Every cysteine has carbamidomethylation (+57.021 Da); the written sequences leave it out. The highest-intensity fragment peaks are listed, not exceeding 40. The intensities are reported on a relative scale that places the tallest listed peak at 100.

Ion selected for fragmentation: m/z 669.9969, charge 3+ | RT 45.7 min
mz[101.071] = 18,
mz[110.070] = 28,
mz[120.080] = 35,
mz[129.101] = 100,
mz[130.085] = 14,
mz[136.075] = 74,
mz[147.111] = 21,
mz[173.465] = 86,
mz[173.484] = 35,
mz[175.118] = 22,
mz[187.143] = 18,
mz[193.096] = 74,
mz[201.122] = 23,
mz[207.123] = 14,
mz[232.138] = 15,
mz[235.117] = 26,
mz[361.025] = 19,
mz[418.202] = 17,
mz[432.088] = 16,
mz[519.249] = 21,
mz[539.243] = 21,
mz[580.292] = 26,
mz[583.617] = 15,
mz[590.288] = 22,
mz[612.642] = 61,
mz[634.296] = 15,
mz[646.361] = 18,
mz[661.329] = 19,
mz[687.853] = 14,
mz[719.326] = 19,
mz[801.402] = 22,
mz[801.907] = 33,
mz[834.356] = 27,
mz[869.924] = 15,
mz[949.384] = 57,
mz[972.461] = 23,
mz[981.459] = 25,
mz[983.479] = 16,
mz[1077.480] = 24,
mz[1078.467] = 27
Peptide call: GDPHNLLAIKDDEATGEGR
Confidence: 0.99
Modifications: none
Calculated monoisotopic mass: 2006.9657 Da
Cleavages seen: 13 of 18
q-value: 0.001
Order not shown by the fragments: G1-D2, N5-L6, L7-I9, G16-E17
Assigned peaks:
mz,ion
175.118,y1 +R
232.138,y2 +G
418.202,y4 +GE
519.249,y5 +T
590.288,y6 +A
719.326,y7 +E
834.356,y8 +D
949.384,y9 +D
1077.480,y10 +K
539.243,y10++
687.853,y13++ +LAI
801.402,y15++ +NL
869.924,y16++ +H
580.292,y16+++
612.642,y17+++ +P
634.296,b6
646.361,int. PHNLLA
110.070,H immonium
801.907,y15++ isotope

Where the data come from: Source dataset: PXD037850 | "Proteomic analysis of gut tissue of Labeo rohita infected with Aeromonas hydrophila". The analysed material came from Labeo rohita. The sample: material: intestine tissue; treatment: vehicle (PBS injection); time: 48 hours post infection. Digestion: trypsin. The instrument in this experiment was Orbitrap Fusion; ions were fragmented by HCD.